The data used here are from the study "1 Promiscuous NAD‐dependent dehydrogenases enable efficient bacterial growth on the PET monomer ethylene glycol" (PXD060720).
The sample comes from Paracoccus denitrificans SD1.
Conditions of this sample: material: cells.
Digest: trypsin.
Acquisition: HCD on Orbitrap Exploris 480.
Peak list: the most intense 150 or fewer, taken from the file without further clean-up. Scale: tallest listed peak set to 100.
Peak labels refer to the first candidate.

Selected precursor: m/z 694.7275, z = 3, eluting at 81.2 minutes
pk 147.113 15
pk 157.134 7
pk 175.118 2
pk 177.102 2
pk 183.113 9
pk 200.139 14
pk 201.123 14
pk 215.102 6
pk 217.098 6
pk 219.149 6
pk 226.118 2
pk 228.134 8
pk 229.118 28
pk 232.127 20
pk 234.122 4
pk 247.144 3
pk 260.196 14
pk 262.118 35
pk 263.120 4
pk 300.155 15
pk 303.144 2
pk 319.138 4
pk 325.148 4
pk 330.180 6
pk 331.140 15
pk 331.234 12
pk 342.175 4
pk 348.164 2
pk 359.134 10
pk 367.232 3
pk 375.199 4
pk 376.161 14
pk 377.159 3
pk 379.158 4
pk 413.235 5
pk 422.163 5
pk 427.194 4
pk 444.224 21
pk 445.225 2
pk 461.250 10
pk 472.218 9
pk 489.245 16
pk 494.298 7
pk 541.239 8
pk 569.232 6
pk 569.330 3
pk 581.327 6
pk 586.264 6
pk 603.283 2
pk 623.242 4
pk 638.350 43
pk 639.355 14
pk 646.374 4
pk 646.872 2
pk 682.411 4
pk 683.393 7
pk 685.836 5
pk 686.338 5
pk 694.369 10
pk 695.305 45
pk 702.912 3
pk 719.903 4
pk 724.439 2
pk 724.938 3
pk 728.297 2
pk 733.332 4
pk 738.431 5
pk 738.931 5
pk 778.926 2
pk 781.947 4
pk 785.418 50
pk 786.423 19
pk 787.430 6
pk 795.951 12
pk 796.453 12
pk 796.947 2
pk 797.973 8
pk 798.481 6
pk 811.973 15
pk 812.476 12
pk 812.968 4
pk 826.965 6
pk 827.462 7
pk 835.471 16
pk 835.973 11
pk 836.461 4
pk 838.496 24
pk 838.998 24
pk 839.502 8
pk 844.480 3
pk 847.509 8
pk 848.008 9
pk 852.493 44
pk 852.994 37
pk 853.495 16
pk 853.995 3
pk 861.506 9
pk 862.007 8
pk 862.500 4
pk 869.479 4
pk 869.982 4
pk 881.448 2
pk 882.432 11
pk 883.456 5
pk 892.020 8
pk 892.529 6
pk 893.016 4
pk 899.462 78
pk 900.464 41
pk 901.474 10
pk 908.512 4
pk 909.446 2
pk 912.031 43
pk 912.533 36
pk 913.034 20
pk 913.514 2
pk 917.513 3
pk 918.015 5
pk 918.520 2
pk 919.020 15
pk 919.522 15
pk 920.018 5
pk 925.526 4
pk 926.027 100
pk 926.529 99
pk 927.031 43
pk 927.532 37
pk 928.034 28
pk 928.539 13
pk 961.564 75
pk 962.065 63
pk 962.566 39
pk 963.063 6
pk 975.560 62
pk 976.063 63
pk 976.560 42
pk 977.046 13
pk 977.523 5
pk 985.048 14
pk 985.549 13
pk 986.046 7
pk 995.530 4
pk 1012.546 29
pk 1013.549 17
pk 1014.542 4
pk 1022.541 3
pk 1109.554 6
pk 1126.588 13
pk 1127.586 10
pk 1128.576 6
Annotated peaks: 232.127 y2 +VN, 778.926 y13++, 835.471 y14++ +L, 892.020 y15++ +I, 985.048 y17++ +DA, 229.118 b2 +LD, 300.155 b3 +A, 413.235 b4 +I, 908.512 b8, 683.393 b12++, 795.951 b14++ +PQ, 852.493 b15++ +L, 926.027 b16++ +F, 975.560 b17++ +V, 215.102 y2-NH3, 826.965 y14-NH3++, 919.020 y16-NH3++, 917.513 b16-NH3++, 201.123 a2, 796.453 b14++ M+1, 827.462 y14-NH3++ M+1, 835.973 y14++ M+1, 852.994 b15++ M+1, 853.495 b15++ M+2, 853.995 b15++ M+3, 892.529 y15++ M+1, 918.015 b16-NH3++ M+1, 918.520 b16-NH3++ M+2, 919.522 y16-NH3++ M+1, 920.018 y16-NH3++ M+2, 926.529 b16++ M+1, 927.031 b16++ M+2, 927.532 b16++ M+3, 976.063 b17++ M+1, 976.560 b17++ M+2, 985.549 y17++ M+1, 986.046 y17++ M+2
Peptide: LDAILRPESLTRPQLFVN
Confidence: 0.99
PTMs: none; Calculated mass: 2081.1633 Da; Explained intensity: 38%; Backbone bonds with an ion: 11 of 17; From protein: Aspartate ammonia-lyase (Pden_0939, A1B0K6); Taxon: Paracoccus denitrificans; Measured neutral mass: 2081.161 Da
Likely also present: GGFNLNFGSYALK (2+, m/z 694.35): 147.113 y1, 260.196 y2, 262.118 b3, 331.234 y3, 376.161 b4, 489.245 b5, 494.298 y4, 581.327 y5, 603.283 b6, 638.350 y6, 785.418 y7, 899.462 y8, 1012.546 y9, 1126.588 y10